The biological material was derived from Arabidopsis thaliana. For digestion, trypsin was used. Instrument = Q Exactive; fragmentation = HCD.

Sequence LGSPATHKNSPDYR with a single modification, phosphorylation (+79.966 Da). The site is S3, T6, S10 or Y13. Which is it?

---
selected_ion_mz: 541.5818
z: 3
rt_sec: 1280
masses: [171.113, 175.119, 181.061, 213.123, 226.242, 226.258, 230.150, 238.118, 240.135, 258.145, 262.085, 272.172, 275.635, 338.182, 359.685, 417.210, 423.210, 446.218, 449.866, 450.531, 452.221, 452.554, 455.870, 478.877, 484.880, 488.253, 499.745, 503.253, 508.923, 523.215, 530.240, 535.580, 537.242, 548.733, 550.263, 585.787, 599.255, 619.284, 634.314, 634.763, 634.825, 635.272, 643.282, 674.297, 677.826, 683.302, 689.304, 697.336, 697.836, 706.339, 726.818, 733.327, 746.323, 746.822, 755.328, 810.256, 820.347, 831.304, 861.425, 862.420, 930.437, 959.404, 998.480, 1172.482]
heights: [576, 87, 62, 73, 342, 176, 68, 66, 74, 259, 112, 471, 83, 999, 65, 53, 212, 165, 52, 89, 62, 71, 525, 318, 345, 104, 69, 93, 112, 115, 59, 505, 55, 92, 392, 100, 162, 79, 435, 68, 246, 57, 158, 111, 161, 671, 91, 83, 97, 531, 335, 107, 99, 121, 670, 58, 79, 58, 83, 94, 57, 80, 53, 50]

Position of the modification: S10. Written out: LGSPATHKNS[Phospho]PDYR. The signal assigned to y2 at 338.182, y4 at 550.263 and b12 2+ at 643.282 is compatible with S10 and not with Y13. For y8 2+ at 548.733, y6 at 831.304 and y7 at 959.404, S10 gives a match and placement on T6 gives none. The fragment evidence, b3 at 258.145, y9 2+ at 599.255 and y11 2+ at 683.302, agrees with S10 but not with S3.

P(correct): 99%
Assignments: 171.113 is b2, 175.119 is y1, 230.150 is a3, 240.135 is b3-H2O, 258.145 is b3, 275.635 is y4 2+, 338.182 is y2, 455.870 is y11 3+, 484.880 is y12 3+, 488.253 is b10-H3PO4 2+, 499.745 is y8-H3PO4 2+, 508.923 is parent-H3PO4 3+, 535.580 is parent-H2O 3+, 537.242 is b10 2+, 548.733 is y8 2+, 550.263 is y4, 585.787 is y10-H3PO4 2+, 599.255 is y9 2+, 619.284 is y5-H3PO4, 634.314 is y11-H3PO4 2+, 643.282 is b12 2+, 674.297 is y11-H2O 2+, 677.826 is y12-H3PO4 2+, 683.302 is y11 2+, 706.339 is y13-H3PO4 2+, 726.818 is y12 2+, 733.327 is y6-H3PO4, 746.323 is y13-H2O 2+, 746.822 is y13-NH3 2+, 755.328 is y13 2+, 831.304 is y6, 861.425 is y7-H3PO4, 959.404 is y7, 998.480 is y8-H3PO4